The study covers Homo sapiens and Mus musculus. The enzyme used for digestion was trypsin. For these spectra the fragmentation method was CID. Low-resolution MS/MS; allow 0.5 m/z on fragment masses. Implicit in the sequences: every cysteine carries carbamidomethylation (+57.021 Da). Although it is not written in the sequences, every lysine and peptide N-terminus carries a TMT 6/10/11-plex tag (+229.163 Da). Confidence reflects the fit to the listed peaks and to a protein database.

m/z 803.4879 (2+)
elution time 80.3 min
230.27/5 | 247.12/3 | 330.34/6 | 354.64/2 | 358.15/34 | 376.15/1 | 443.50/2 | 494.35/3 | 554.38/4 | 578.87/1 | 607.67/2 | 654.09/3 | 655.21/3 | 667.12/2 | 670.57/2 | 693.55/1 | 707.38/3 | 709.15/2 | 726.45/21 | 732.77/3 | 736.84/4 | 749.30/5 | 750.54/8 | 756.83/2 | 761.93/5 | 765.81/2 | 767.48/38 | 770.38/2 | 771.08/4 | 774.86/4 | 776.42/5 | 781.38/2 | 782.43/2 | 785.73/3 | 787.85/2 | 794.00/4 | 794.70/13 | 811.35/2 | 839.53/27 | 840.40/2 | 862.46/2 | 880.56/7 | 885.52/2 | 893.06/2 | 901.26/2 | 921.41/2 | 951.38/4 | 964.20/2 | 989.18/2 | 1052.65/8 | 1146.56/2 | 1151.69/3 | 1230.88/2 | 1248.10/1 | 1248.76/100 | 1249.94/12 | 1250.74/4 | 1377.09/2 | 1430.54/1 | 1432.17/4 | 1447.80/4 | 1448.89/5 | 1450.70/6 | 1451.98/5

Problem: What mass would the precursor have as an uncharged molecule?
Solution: Computed: 1604.961 Da. Method: (m/z − 1.00728) × 2.

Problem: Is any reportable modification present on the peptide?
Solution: Modifications to report: none.

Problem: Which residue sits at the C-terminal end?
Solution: Arginine, i.e. R.

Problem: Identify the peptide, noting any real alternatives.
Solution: QPVTALPPLWVR - 0.99

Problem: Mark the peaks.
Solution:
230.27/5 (unknown) | 247.12/3 (unknown) | 330.34/6 (a1) | 354.64/2 (unknown) | 358.15/34 (b1) | 376.15/1 (unknown) | 443.50/2 (unknown) | 494.35/3 (unknown) | 554.38/4 (b3) | 578.87/1 (unknown) | 607.67/2 (unknown) | 654.09/3 (unknown) | 655.21/3 (unknown) | 667.12/2 (unknown) | 670.57/2 (y5) | 693.55/1 (unknown) | 707.38/3 (unknown) | 709.15/2 (unknown) | 726.45/21 (b5) | 732.77/3 (unknown) | 736.84/4 (unknown) | 749.30/5 (unknown) | 750.54/8 (y6-17) | 756.83/2 (unknown) | 761.93/5 (unknown) | 765.81/2 (unknown) | 767.48/38 (y6) | 770.38/2 (unknown) | 771.08/4 (unknown) | 774.86/4 (unknown) | 776.42/5 (unknown) | 781.38/2 (unknown) | 782.43/2 (unknown) | 785.73/3 (unknown) | 787.85/2 (unknown) | 794.00/4 (unknown) | 794.70/13 (p-18^2) | 811.35/2 (unknown) | 839.53/27 (b6) | 840.40/2 (b6 isotope) | 862.46/2 (unknown) | 880.56/7 (y7) | 885.52/2 (unknown) | 893.06/2 (unknown) | 901.26/2 (unknown) | 921.41/2 (unknown) | 951.38/4 (unknown) | 964.20/2 (unknown) | 989.18/2 (unknown) | 1052.65/8 (y9) | 1146.56/2 (unknown) | 1151.69/3 (y10) | 1230.88/2 (unknown) | 1248.10/1 (unknown) | 1248.76/100 (y11) | 1249.94/12 (y11 isotope) | 1250.74/4 (unknown) | 1377.09/2 (unknown) | 1430.54/1 (unknown) | 1432.17/4 (unknown) | 1447.80/4 (unknown) | 1448.89/5 (unknown) | 1450.70/6 (unknown) | 1451.98/5 (unknown)

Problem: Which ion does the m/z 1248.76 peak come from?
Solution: The identity of the m/z 1248.76 peak is y11: the last 11 residues (PVTALPPLWVR), charge 1+.